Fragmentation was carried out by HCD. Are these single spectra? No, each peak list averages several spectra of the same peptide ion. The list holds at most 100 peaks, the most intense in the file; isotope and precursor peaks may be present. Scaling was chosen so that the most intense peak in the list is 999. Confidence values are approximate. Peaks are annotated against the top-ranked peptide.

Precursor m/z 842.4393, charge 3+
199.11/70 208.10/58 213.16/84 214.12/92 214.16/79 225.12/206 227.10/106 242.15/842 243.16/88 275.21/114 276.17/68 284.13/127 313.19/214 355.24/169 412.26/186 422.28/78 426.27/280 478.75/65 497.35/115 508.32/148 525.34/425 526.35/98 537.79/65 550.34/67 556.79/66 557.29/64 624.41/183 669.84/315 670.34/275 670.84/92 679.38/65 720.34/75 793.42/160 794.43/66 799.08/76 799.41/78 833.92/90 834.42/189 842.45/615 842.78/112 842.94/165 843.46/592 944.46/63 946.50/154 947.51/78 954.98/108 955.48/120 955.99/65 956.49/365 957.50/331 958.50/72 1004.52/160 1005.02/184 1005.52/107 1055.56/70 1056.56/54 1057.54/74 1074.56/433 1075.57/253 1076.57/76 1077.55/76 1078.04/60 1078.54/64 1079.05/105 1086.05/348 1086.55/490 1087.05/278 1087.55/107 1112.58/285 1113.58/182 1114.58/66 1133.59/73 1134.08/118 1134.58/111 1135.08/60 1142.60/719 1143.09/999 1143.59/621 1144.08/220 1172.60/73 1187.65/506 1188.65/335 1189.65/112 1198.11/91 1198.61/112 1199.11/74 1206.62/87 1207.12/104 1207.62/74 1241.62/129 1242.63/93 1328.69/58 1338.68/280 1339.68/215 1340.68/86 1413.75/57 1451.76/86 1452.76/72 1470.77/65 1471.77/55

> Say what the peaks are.
275.21 -> y(2), 422.28 -> y(3), 550.34 -> y(4), 679.38 -> y(5), 793.42 -> y(6), 956.49 -> y(7), 478.75 -> y(7) 2+, 1055.56 -> y(8), 1112.58 -> y(9), 556.79 -> y(9) 2+, 1241.62 -> y(10), 1338.68 -> y(11), 669.84 -> y(11) 2+, 1451.76 -> y(12), 954.98 -> y(16) 2+, 1004.52 -> y(17) 2+, 1086.05 -> y(18) 2+, 1142.60 -> y(19) 2+, 1206.62 -> y(20) 2+, 242.15 -> b(2), 355.24 -> b(3), 1074.56 -> b(9), 537.79 -> b(9) 2+, 1187.65 -> b(10), 1413.75 -> b(12), 1470.77 -> b(13), 1133.59 -> y(19)-H2O 2+, 1134.08 -> y(19)-NH3 2+, 1198.11 -> y(20)-NH3 2+, 225.12 -> b(2)-NH3, 1057.54 -> b(9)-NH3, 214.16 -> a(2), 842.45 -> parent 3+, 199.11 -> internal PE-CO, 227.10 -> internal PE, 276.17 -> internal FK, 284.13 -> internal PEG, 243.16 -> b(2) iso1, 557.29 -> y(9) 2+ iso1, 670.34 -> y(11) 2+ iso1, 670.84 -> y(11) 2+ iso2, 794.43 -> y(6) iso1, 842.78 -> parent 3+ iso1, 955.48 -> y(16) 2+ iso1, 955.99 -> y(16) 2+ iso2, 957.50 -> y(7) iso1, 958.50 -> y(7) iso2, 1005.02 -> y(17) 2+ iso1, 1005.52 -> y(17) 2+ iso2, 1056.56 -> y(8) iso1, 1075.57 -> b(9) iso1, 1076.57 -> b(9) iso2, 1086.55 -> y(18) 2+ iso1, 1087.05 -> y(18) 2+ iso2, 1087.55 -> y(18) 2+ iso3, 1113.58 -> y(9) iso1, 1114.58 -> y(9) iso2, 1134.58 -> y(19)-NH3 2+ iso1, 1135.08 -> y(19)-NH3 2+ iso2, 1143.09 -> y(19) 2+ iso1, 1143.59 -> y(19) 2+ iso2, 1144.08 -> y(19) 2+ iso3, 1188.65 -> b(10) iso1, 1189.65 -> b(10) iso2, 1198.61 -> y(20)-NH3 2+ iso1, 1199.11 -> y(20)-NH3 2+ iso2, 1207.12 -> y(20) 2+ iso1, 1207.62 -> y(20) 2+ iso2, 1242.63 -> y(10) iso1, 1339.68 -> y(11) iso1, 1340.68 -> y(11) iso2, 1452.76 -> y(12) iso1, 1471.77 -> b(13) iso1

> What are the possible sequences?
IQLYVARDDLPEGVYNEQFKK
Chance of being right: 99%

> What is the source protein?
Lysine--tRNA ligase (lysS, P0A8N3), residues 95 to 115.

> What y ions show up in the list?
y2, y3, y4, y5, y6, y7, y8, y9, y10, y11, y12, y16, y17, y18, y19 and y20.